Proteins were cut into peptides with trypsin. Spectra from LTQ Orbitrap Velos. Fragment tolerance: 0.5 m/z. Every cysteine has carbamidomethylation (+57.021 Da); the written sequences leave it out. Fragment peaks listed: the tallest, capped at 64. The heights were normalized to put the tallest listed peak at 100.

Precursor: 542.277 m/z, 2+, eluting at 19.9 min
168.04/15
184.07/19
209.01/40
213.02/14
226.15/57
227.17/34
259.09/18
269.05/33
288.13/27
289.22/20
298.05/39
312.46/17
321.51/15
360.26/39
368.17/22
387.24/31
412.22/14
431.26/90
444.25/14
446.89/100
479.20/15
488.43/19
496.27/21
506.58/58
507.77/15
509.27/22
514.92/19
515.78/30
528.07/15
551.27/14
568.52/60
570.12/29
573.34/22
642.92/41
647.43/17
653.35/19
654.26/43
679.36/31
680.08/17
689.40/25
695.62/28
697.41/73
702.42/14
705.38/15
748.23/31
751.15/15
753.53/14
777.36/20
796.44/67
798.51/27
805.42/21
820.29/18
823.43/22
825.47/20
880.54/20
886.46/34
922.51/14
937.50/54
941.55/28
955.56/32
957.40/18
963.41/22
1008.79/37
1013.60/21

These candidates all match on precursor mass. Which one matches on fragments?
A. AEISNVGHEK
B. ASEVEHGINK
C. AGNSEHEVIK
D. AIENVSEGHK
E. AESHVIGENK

Answer B: ASEVEHGINK.

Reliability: 0.99
Labelled peaks: 431.26 = y4, 568.52 = y5, 697.41 = y6, 796.44 = y7, 288.13 = b3, 387.24 = b4, 653.35 = b6, 823.43 = b8, 937.50 = b9, 805.42 = b8-H2O